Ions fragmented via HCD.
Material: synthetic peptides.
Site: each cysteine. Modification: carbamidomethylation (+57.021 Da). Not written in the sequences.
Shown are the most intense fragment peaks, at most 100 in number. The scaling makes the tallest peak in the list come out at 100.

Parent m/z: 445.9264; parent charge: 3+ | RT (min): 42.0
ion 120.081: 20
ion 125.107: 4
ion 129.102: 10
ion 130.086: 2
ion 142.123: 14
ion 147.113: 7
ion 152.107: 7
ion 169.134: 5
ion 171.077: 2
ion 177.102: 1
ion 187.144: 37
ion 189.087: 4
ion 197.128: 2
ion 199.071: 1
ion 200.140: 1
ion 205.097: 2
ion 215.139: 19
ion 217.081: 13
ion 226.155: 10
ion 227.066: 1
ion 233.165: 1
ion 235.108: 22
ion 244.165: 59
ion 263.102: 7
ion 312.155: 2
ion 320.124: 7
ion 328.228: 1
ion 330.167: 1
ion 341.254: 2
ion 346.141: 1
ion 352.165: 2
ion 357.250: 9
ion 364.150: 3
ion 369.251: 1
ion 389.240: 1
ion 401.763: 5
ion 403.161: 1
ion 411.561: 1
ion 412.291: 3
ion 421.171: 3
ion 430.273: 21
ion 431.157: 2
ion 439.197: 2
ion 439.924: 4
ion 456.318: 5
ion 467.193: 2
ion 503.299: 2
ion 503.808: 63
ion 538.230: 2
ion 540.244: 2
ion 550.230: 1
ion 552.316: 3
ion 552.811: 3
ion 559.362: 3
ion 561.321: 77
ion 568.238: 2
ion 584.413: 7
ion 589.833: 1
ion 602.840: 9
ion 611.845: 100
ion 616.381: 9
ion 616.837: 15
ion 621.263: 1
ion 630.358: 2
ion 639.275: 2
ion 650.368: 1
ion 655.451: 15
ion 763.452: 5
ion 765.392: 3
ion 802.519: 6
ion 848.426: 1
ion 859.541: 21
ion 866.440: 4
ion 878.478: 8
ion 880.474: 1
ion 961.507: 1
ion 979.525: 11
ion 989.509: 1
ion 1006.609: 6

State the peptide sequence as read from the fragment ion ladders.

For precursor m/z 445.9264 and charge 3+: neutral mass 1334.757 Da.

y-ion series, C-terminus onward, starting at 19.018 (water plus a proton):
y1 147.113: +128.095 = K
y2 244.165: +97.052 = P
y3 357.250: +113.085 = L/I
y4 456.318: +99.068 = V
y5 584.413: +128.095 = K
y6 655.451: +71.038 = A
y7 802.519: +147.068 = F
y8 859.541: +57.022 = G
y9 1006.609: +147.068 = F
MH+ exceeds the last y ion by 329.16, corresponding to an unassigned stretch

With a proton (1.007) as the starting point, the b ladder from the N-terminus reads:
b2 215.139: +214.132 = a gap, perhaps L/I + T
b3 330.167: +115.028 = D
b? 979.525: +649.358 = an unassigned stretch
Going from the last b ion to the whole peptide (MH+ minus water): 338.23 = an unassigned stretch

Reading, N- to C-terminus: [214.132]DFGFAKVLPK (unresolved stretches are given as masses). Mass does not tell L from I, so L stands for either.

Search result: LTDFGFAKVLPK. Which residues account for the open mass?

214.132 = LT (calculated 214.132)
Total: 1334.760 Da calculated, 1334.757 Da from the precursor.

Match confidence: 0.99
Fragment assignments:
611.845: y11++
561.321: y10++
503.808: y9++
244.165: y2
187.144: a2
235.108: internal-DF-CO
430.273: y8++
859.541: y8
120.081: imm(F)
215.139: b2
655.451: y6
217.081: internal-TD
979.525: b9
226.155: y2-H2O
129.102: y1-H2O
357.250: y3
602.840: y11-H2O++
320.124: internal-DFG
584.413: y5
263.102: internal-DF
147.113: y1
802.519: y7
1006.609: y9
456.318: y4
401.763: y7++
189.087: internal-TD-CO
439.924: parent-H2O+++
552.811: y10-NH3++
421.171: internal-TDFG
412.291: internal-AKVL
364.150: internal-TDF
552.316: y10-H2O++
205.097: internal-FG
197.128: b2-H2O
312.155: b3-H2O
352.165: internal-FGF
467.193: internal-DFGF
130.086: y1-NH3
341.254: internal-KVL
177.102: internal-FG-CO
961.507: b9-H2O
328.228: y6++
200.140: internal-AK
199.071: internal-TD-H2O
330.167: b3
346.141: internal-TDF-H2O